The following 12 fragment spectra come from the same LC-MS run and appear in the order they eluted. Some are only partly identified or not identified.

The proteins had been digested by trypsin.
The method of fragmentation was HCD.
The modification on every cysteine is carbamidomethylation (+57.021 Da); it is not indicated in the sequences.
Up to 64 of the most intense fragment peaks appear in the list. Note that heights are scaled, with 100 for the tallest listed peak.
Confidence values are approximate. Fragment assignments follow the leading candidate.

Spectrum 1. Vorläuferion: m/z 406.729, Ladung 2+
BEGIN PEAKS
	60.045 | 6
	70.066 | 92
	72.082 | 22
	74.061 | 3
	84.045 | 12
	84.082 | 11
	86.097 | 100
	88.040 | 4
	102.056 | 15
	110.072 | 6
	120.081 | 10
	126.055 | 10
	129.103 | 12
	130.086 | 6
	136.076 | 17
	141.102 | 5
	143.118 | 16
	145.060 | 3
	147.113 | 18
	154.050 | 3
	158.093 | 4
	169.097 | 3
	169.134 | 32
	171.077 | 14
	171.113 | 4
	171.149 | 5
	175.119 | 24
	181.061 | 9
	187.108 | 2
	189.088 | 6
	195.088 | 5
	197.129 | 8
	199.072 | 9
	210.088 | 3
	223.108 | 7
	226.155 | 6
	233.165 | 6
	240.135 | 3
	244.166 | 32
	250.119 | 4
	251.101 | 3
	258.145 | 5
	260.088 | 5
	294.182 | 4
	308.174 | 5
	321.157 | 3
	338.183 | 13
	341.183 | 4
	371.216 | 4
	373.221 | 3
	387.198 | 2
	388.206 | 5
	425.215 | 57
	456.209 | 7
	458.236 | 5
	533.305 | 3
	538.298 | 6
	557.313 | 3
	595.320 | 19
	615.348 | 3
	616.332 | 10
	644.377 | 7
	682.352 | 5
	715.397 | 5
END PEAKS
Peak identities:
m/z 147.113: y1 +K
m/z 244.166: y2 +P
m/z 616.332: y6
m/z 715.397: y7 +V
m/z 197.129: b2 +PV
m/z 341.183: b4 +SG
m/z 456.209: b5 +D
m/z 129.103: y1-H2O
m/z 130.086: y1-NH3
m/z 226.155: y2-H2O
m/z 169.134: a2
m/z 145.060: internal-SG
m/z 169.097: internal-VS-H2O
m/z 187.108: internal-VS
m/z 260.088: internal-SGD
m/z 60.045: imm. S
m/z 70.066: imm. P
m/z 72.082: imm. V
m/z 84.082: imm. K-NH3
m/z 86.097: imm. L/I
m/z 88.040: imm. D
Best candidate: PVSGDIPK
Conf.: very high
Calculated monoisotopic mass: 811.4440 Da
Bonds covered: 6 of 7

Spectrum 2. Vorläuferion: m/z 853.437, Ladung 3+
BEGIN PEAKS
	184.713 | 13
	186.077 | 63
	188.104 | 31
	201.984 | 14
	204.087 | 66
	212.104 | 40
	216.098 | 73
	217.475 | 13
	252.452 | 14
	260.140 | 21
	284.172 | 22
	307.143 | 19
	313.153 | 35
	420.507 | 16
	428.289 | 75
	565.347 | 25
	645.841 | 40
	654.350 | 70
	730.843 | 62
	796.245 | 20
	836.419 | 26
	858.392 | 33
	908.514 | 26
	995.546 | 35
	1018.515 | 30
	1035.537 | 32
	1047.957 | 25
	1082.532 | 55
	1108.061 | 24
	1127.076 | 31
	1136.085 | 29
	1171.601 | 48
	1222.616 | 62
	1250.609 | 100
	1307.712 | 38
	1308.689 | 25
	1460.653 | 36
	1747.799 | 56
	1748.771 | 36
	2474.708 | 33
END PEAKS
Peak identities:
m/z 428.289: y4
m/z 565.347: y5 +H
m/z 908.514: y8 +TIE
m/z 995.546: y9 +S
m/z 1307.712: y12 +PNT
m/z 654.350: y12(2+)
m/z 1136.085: y22(2+)
m/z 1171.601: y23(2+) +A
m/z 216.098: b2 +NT
m/z 1082.532: b11
m/z 1250.609: b13 +PA
m/z 645.841: y12-NH3(2+)
m/z 1127.076: y22-H2O(2+)
m/z 188.104: a2
m/z 1222.616: a13
m/z 212.104: internal-PN
Best candidate: NTAGTERPPASPAPNTSTIEHPLAK isolated at M+1
Conf.: high
Calculated monoisotopic mass: 2556.2932 Da
Bonds covered: 8 of 24

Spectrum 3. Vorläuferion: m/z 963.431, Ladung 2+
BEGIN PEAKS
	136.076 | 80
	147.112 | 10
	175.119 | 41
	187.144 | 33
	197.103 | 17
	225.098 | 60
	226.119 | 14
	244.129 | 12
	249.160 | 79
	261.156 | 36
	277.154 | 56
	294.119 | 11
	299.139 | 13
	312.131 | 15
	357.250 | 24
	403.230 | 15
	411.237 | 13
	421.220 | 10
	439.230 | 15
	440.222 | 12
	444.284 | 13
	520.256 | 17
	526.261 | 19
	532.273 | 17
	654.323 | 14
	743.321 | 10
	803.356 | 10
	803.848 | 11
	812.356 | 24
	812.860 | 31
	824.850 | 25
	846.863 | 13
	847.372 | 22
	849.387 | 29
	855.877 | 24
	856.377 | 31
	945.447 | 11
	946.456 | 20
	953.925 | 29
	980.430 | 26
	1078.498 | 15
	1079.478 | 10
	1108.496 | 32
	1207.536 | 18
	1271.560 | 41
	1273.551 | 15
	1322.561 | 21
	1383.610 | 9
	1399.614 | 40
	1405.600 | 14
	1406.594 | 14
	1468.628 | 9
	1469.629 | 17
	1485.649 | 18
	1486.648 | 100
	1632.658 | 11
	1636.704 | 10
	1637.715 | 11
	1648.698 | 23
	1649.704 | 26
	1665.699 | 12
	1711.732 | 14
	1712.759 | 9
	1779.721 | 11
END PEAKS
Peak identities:
m/z 175.119: y1 +R
m/z 403.230: y3 +ID
m/z 532.273: y4 +E
m/z 849.387: y7 +STE
m/z 980.430: y8 +M
m/z 1108.496: y9 +Q
m/z 1271.560: y10 +Y
m/z 1399.614: y11 +Q
m/z 1486.648: y12 +S
m/z 812.356: y13(2+) +H
m/z 855.877: y14(2+) +S
m/z 439.230: b4
m/z 526.261: b5 +S
m/z 654.323: b6 +Q
m/z 945.447: b8 +YQ
m/z 1468.628: y12-H2O
m/z 1469.629: y12-NH3
m/z 803.356: y13-H2O(2+)
m/z 803.848: y13-NH3(2+)
m/z 846.863: y14-H2O(2+)
m/z 421.220: b4-H2O
m/z 187.144: a2
m/z 411.237: a4
m/z 953.925: p-H2O(2+)
m/z 197.103: internal-SH-CO
m/z 225.098: internal-SH
m/z 294.119: internal-SHS-H2O
m/z 312.131: internal-SHS
m/z 136.076: imm. Y
m/z 812.860: y13(2+) M+1
m/z 847.372: y14-H2O(2+) M+1
m/z 856.377: y14(2+) M+1
m/z 946.456: b8 M+1
Best candidate: TISHSQYQMSTEEIDR isolated at M+1
Conf.: high
Calculated monoisotopic mass: 1923.8633 Da
Bonds covered: 11 of 15

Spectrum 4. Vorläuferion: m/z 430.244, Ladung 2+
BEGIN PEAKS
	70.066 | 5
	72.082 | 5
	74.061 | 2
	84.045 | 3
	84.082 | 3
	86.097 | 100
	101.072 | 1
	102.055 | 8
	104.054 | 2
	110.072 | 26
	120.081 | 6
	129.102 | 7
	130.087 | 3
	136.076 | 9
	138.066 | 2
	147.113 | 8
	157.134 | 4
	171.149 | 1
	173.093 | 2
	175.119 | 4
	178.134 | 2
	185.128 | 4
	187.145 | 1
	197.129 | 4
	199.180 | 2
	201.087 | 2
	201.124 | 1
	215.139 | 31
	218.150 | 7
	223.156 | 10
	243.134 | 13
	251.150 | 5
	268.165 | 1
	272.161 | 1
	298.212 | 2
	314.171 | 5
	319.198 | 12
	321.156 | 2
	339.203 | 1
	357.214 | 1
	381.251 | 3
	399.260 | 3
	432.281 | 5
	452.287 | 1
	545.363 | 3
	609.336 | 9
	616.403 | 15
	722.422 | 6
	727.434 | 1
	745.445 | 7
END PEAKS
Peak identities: none made
Best candidate: unassigned

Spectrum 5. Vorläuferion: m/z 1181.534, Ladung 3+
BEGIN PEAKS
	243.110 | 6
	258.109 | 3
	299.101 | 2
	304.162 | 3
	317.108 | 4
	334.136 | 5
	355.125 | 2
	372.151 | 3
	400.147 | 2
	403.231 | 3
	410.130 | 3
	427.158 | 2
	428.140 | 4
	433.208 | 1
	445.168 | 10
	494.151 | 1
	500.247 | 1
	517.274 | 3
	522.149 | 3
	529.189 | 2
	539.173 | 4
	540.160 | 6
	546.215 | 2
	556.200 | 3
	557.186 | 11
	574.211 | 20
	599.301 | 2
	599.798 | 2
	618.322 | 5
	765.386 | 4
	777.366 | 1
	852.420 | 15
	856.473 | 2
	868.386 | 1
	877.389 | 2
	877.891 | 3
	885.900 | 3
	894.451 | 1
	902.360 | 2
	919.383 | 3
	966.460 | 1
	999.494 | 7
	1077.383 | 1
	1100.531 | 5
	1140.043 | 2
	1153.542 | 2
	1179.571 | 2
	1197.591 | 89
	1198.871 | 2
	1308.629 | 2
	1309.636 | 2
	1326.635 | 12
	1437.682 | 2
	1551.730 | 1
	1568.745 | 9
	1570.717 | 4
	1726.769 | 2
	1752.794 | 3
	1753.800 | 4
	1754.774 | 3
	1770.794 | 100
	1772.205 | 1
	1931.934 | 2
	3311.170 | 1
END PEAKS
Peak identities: none made
Best candidate: no peptide assigned

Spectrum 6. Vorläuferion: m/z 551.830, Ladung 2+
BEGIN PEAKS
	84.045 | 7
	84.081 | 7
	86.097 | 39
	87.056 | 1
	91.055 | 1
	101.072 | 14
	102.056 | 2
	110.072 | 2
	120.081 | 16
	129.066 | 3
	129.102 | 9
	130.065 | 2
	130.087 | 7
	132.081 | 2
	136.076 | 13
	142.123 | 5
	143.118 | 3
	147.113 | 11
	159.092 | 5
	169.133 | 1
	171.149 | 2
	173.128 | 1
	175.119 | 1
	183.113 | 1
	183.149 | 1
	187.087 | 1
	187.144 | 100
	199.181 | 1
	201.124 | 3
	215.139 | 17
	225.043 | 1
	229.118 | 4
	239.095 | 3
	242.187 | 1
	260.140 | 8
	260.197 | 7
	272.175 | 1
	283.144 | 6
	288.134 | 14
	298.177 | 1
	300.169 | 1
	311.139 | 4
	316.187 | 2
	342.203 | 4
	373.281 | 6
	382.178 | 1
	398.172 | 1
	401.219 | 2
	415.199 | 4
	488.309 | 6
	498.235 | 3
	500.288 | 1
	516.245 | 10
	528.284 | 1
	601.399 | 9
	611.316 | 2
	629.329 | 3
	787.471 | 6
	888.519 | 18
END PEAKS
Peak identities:
m/z 147.113: y1 +K
m/z 260.197: y2 +L
m/z 373.281: y3 +I
m/z 488.309: y4 +D
m/z 787.471: y6 +WI
m/z 888.519: y7 +T
m/z 215.139: b2 +TI
m/z 316.187: b3 +T
m/z 129.102: y1-H2O
m/z 130.087: y1-NH3
m/z 242.187: y2-H2O
m/z 298.177: b3-H2O
m/z 187.144: a2
m/z 201.124: internal-ID-CO
m/z 229.118: internal-ID
m/z 260.140: internal-TW-CO
m/z 272.175: internal-WI-CO
m/z 288.134: internal-TW
m/z 300.169: internal-WI
m/z 342.203: internal-IDI
m/z 401.219: internal-ITW
m/z 415.199: internal-WID
m/z 516.245: internal-TWID
m/z 528.284: internal-WIDI
m/z 84.081: imm. K-NH3
m/z 86.097: imm. L/I
m/z 159.092: imm. W
Best candidate: TITWIDILK
Conf.: very high
Calculated monoisotopic mass: 1101.6434 Da
Bonds covered: 6 of 8

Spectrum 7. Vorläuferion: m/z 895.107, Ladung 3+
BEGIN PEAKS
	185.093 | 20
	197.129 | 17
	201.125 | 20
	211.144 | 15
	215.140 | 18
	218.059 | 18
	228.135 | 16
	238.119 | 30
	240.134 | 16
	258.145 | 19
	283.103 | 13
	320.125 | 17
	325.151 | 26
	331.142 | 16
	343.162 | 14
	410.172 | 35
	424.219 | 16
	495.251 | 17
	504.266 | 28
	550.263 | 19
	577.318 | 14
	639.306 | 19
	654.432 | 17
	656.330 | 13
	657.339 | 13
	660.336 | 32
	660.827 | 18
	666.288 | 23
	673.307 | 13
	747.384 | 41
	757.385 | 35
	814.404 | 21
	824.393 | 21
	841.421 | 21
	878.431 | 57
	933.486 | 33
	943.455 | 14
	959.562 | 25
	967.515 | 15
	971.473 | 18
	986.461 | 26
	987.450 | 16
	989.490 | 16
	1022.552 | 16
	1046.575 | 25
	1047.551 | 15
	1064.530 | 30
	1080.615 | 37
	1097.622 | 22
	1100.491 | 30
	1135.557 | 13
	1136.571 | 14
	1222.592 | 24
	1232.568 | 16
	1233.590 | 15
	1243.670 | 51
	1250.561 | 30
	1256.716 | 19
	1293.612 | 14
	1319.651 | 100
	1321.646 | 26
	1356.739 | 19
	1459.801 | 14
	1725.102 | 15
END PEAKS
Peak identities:
m/z 747.384: y7
m/z 878.431: y8 +M
m/z 1064.530: y10 +SV
m/z 1222.592: y12 +SA
m/z 1319.651: y13 +P
m/z 660.336: y13(2+)
m/z 656.330: b7
m/z 841.421: b9 +GQ
m/z 1135.557: b11 +FF
m/z 1250.561: b12 +D
m/z 201.125: y2-NH3
m/z 283.103: b3-NH3
m/z 639.306: b7-NH3
m/z 824.393: b9-NH3
m/z 971.473: b10-NH3
m/z 1232.568: b12-H2O
m/z 240.134: internal-ASV-H2O
m/z 258.145: internal-ASV
m/z 343.162: internal-PSAS
m/z 410.172: internal-FFD
m/z 657.339: b7 M+1
Best candidate: QGNLTAAGQFFDIPSASVMSLEEAAK isolated at M+1
Conf.: high
Calculated monoisotopic mass: 2681.3007 Da
Bonds covered: 9 of 25

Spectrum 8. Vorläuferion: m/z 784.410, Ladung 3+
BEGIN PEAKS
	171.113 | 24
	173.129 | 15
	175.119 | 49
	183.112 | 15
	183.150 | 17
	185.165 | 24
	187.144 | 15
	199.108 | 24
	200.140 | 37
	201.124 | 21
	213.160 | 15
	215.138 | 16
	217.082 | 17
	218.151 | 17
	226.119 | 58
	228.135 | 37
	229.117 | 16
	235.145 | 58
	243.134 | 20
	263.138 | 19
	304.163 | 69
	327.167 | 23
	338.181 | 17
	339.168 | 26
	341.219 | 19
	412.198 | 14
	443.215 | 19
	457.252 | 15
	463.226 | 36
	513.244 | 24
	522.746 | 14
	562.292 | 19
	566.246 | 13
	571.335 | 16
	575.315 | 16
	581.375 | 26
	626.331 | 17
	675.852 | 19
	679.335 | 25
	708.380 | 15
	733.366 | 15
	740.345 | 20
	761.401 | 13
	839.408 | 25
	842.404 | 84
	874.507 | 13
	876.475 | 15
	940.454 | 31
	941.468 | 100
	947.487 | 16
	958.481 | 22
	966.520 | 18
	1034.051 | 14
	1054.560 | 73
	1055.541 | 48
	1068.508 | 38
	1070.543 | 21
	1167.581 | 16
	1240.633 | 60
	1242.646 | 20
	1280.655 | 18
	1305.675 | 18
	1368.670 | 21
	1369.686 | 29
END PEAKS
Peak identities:
m/z 175.119: y1 +R
m/z 338.181: y2 +Y
m/z 740.345: y5 +ECI
m/z 839.408: y6 +V
m/z 940.454: y7 +T
m/z 1068.508: y8 +Q
m/z 1167.581: y9 +V
m/z 1280.655: y10 +L
m/z 761.401: y12(2+) +QI
m/z 1070.543: b9
m/z 941.468: b16-H2O(2+)
m/z 341.219: internal-LVQ
Best candidate: LKPDDYPQILVQTVECIYR isolated at M+1
Conf.: very high
Calculated monoisotopic mass: 2349.2039 Da
Bonds covered: 9 of 18

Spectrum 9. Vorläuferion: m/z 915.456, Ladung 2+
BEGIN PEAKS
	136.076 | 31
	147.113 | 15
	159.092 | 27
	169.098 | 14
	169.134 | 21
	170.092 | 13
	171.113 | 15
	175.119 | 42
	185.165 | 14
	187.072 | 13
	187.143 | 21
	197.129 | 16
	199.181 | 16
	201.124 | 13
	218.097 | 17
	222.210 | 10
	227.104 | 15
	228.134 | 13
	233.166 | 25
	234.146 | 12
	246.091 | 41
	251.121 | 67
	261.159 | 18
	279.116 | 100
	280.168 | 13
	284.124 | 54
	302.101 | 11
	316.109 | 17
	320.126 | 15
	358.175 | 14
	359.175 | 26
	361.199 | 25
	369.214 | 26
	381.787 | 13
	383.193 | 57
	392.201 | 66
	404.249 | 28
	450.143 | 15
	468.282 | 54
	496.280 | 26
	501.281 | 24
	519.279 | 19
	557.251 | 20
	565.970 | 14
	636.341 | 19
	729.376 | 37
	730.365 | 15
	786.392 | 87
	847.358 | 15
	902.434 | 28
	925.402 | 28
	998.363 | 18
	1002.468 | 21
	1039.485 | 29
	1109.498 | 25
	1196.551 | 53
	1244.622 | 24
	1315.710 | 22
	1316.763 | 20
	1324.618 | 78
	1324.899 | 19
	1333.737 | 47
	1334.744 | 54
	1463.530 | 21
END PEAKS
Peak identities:
m/z 175.119: y1 +R
m/z 361.199: y2 +W
m/z 925.402: y6
m/z 1196.551: y9 +SAL
m/z 1324.618: y10 +Q
m/z 279.116: b2 +MF
m/z 392.201: b3 +L
m/z 251.121: a2
m/z 159.092: imm. W
Best candidate: MFLIQSALCQFEWR isolated at M+1
Conf.: high
Calculated monoisotopic mass: 1827.8800 Da
Bonds covered: 7 of 13

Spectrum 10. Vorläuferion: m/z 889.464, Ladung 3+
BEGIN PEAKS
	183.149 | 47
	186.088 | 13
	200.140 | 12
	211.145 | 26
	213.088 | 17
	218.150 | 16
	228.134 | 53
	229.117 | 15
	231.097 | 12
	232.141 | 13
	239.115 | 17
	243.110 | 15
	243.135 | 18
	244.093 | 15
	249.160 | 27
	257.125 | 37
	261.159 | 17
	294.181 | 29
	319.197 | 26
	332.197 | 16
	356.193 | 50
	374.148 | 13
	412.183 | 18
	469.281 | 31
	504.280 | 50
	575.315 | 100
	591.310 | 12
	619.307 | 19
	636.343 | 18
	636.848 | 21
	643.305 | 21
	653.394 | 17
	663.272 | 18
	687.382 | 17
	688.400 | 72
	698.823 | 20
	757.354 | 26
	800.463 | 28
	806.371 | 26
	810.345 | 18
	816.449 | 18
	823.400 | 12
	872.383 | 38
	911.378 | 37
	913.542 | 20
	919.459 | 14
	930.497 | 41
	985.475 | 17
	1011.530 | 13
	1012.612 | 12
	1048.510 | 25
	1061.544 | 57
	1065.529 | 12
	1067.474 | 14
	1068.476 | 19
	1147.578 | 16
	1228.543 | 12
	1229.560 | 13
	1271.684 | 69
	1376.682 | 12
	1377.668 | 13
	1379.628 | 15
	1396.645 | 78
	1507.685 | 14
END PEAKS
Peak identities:
m/z 294.181: y2 +FK
m/z 643.305: y5 +SFD
m/z 757.354: y6 +N
m/z 872.383: y7 +D
m/z 985.475: y8 +I
m/z 1228.543: y10 +DQ
m/z 1396.645: y12 +PA
m/z 698.823: y12(2+)
m/z 228.134: b2 +VQ
m/z 356.193: b3 +Q
m/z 469.281: b4 +L
m/z 653.394: b6 +IA
m/z 800.463: b7 +F
m/z 913.542: b8 +L
m/z 1012.612: b9 +V
m/z 1379.628: y12-NH3
m/z 1507.685: y13-NH3
m/z 200.140: a2
m/z 332.197: internal-IAF
m/z 412.183: internal-QPAD
Best candidate: VQQLIAFLVQQPADQIDNSFDFK isolated at M+2
Conf.: very high
Calculated monoisotopic mass: 2663.3595 Da
Bonds covered: 14 of 22
Probably mixed in: YLDNLGFLEVETPIMNQIAGGATAK/3 at m/z 889.12, with y2 218.150, y3 319.197, y6 504.280, y7 575.315, b5 619.307, y8 688.400, b7 823.400, y10 930.497, y11 1061.544, b9 1065.529, y13 1271.684

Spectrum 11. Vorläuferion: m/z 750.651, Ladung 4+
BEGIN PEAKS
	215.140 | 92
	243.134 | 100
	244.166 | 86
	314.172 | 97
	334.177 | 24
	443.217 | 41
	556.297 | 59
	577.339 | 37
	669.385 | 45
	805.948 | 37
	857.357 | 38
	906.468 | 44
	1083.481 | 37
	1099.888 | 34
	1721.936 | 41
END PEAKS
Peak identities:
m/z 244.166: y2 +PK
m/z 577.339: y5 +IGY
m/z 906.468: y8 +NNT
m/z 243.134: b2 +IE
m/z 314.172: b3 +A
m/z 556.297: b5 +IE
m/z 669.385: b6 +I
m/z 215.140: a2
m/z 334.177: internal-IGY
m/z 443.217: internal-EAIE
Best candidate: IEAIEILLTDWIHQAAFQNNTIGYPK isolated at M+1
Conf.: high
Calculated monoisotopic mass: 2997.5600 Da
Bonds covered: 7 of 25

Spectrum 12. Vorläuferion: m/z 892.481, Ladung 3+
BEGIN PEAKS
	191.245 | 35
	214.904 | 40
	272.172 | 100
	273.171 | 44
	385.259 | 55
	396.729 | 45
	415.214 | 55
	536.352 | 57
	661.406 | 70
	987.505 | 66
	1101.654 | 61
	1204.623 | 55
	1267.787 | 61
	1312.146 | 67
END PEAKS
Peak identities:
m/z 272.172: y2 +PR
m/z 385.259: y3 +L
m/z 661.406: y5 +IY
m/z 1204.623: y10
m/z 987.505: y8-NH3
Best candidate: LTELLQPVLWNYAEDLDIYLPR isolated at M+1
Conf.: low